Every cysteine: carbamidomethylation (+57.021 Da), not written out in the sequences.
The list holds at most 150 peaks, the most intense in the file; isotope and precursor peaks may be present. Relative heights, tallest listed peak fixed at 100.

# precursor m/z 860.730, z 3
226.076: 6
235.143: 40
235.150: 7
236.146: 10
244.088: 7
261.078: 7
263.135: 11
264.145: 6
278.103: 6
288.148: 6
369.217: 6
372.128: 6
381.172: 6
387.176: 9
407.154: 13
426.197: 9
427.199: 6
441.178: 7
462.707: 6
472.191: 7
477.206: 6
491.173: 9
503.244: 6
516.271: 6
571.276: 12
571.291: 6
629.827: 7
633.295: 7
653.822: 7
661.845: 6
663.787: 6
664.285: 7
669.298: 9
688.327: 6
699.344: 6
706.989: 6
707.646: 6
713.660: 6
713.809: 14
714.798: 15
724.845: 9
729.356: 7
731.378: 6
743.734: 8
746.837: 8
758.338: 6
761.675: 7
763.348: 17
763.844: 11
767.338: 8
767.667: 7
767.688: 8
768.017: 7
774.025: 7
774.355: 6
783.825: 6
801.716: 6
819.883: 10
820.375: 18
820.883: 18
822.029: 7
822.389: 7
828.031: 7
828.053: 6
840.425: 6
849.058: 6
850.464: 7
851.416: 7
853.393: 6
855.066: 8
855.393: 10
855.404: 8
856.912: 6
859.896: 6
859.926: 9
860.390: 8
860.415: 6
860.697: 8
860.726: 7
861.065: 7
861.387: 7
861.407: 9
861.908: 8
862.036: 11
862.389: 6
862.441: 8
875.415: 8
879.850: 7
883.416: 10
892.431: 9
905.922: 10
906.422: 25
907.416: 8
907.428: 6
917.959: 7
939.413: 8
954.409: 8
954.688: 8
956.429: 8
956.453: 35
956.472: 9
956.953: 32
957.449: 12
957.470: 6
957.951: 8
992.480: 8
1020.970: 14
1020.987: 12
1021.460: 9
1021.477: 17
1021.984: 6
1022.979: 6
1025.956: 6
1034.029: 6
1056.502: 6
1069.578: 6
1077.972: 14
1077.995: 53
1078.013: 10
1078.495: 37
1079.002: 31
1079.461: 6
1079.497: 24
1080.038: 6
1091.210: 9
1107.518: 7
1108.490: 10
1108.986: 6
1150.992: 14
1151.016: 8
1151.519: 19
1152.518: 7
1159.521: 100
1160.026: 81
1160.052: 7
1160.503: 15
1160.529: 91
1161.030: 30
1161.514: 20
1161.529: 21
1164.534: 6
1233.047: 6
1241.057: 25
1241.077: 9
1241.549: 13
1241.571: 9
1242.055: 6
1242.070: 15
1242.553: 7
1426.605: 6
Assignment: VYYNETTALVTSMNMYQHSAEK, 99%
Mods: none; Bond coverage: 11 of 21; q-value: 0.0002; Source protein: Phospholipase D-like domain-containing protein (NEF87_000212, A0ABY6HNF3); Precursor neutral mass: 2579.168 Da
Fragment annotation: a2+ (235.143), a2+ 13C (236.146), b2+ (263.135), YNE internal (407.154), b3+ (426.197), YYN internal (441.178), y5+ (571.276), b5+ (669.298), y6+ (699.344), y12++ (713.809), y13++ (763.348), y13++ 13C (763.844), y14++ (819.883), precursor-NH3+++ (855.066), precursor-NH3+++ 13C (855.393), precursor-NH3+++ 13C (855.404), precursor+++ (860.726), precursor+++ 13C (861.065), precursor+++ 13C2 (861.407), y16++ (905.922), y17++ (956.453), y17++ 13C (956.953), y17++ 13C2 (957.449), y17++ 13C3 (957.951), y18++ (1020.970), y18++ 13C (1021.477), y18++ 13C2 (1021.984), y19++ (1077.995), y19++ 13C (1078.495), y19++ 13C2 (1079.002), y19++ 13C3 (1079.497), b19-H2O++ (1108.490), b19-H2O++ 13C (1108.986), y20-NH3++ (1151.016), y20-NH3++ 13C (1151.519), y20++ (1159.521), y20++ 13C (1160.026), y20++ 13C2 (1160.529), y20++ 13C3 (1161.030), y21++ (1241.057), y21++ 13C (1241.549), y21++ 13C2 (1242.055), y21++ 13C3 (1242.553), y12+ (1426.605)

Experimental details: Sample: Candidatus Lokiarchaeum ossiferum. Sample conditions: material: formaldehyde-crosslinked cell lysate; treatment: IgG beads (control); extract: immunoprecipitation, on-bead digest. Cleaved with trypsin. The instrument in this experiment was timsTOF HT.